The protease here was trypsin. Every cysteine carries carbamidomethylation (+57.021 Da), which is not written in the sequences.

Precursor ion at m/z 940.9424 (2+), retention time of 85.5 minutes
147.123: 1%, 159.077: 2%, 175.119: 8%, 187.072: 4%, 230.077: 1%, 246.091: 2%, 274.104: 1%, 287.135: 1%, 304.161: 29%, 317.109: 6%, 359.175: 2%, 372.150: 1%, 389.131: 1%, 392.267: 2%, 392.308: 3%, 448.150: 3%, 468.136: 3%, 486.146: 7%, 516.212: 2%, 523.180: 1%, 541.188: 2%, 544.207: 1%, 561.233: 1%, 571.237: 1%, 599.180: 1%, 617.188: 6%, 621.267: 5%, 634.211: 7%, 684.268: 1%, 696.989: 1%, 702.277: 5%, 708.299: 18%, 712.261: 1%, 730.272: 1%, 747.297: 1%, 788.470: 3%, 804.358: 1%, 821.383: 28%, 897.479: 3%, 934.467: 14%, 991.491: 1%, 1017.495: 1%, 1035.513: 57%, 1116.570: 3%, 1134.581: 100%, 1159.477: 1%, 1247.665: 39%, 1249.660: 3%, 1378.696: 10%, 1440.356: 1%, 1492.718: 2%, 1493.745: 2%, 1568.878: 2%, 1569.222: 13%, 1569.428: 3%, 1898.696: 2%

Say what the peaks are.
175.119 → y1
304.161 → y2
621.267 → y5
708.299 → y6
821.383 → y7
934.467 → y8
1035.513 → y9
1134.581 → y10
1247.665 → y11
1378.696 → y12
187.072 → b2
274.104 → b3
389.131 → b4
634.211 → b6
747.297 → b7
287.135 → y2-NH3
804.358 → y7-NH3
1017.495 → y9-H2O
1116.570 → y10-H2O
486.146 → b5-NH3
617.188 → b6-NH3
730.272 → b7-NH3
159.077 → a2
230.077 → internal-DN
246.091 → internal-NM
317.109 → internal-SDN
359.175 → internal-NMI
448.150 → internal-SDNM

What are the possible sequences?
GESDNMIVTILSAMDER
ID confidence: very high, 99%

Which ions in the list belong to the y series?
y1, y2, y5, y6, y7, y8, y9, y10, y11 and y12.

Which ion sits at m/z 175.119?
The ion y1 gives the peak at m/z 175.119; it corresponds to the last residue (R), charge 1+.